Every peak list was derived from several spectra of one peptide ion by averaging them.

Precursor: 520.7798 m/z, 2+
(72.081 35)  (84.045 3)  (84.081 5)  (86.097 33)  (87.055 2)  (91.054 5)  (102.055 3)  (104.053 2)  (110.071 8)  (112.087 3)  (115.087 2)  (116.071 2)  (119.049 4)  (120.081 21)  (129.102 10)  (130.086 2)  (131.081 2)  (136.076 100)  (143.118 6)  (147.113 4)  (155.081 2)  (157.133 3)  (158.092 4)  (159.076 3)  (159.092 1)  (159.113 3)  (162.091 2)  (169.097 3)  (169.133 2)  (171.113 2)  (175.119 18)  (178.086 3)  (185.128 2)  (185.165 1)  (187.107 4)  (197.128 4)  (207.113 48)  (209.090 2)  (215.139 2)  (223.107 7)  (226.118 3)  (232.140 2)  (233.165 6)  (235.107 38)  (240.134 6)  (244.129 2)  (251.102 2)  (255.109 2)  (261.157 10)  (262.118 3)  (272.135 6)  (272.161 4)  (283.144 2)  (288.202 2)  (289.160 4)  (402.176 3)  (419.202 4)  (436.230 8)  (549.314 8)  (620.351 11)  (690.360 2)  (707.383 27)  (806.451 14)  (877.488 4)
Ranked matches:
1. YAVSAIFNR [almost certain]
Theoretical neutral mass: 1039.5451 Da
Explained intensity: 82%
Backbone bonds with an ion: 8 of 8
From protein: Nickel transport system permease protein NikB (nikB, P33591)
Residues: 264-272
Taxon: Escherichia coli
Order not fixed by the main ion series: none
Fragment assignments: 72.081 = imm. V, 86.097 = imm. L/I, 87.055 = imm. N, 112.087 = imm. R-NH3, 120.081 = imm. F, 131.081 = int(SA-CO), 136.076 = imm. Y, 143.118 = int(AV-CO), 157.133 = int(AI-CO), 158.092 = y1-NH3, 159.076 = int(SA), 159.113 = int(VS-CO), 169.097 = int(VS-H2O), 171.113 = int(AV), 175.119 = y1, 185.128 = int(AI), 187.107 = int(VS), 207.113 = a2, 233.165 = int(IF-CO), 235.107 = b2, 261.157 = int(IF), 262.118 = int(FN), 272.135 = y2-NH3, 272.161 = int(SAI), 289.160 = y2, 419.202 = y3-NH3, 436.230 = y3, 549.314 = y4, 620.351 = y5, 690.360 = y6-NH3, 707.383 = y6, 806.451 = y7, 877.488 = y8

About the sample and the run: The sample comes from Escherichia coli. Fragmentation = HCD.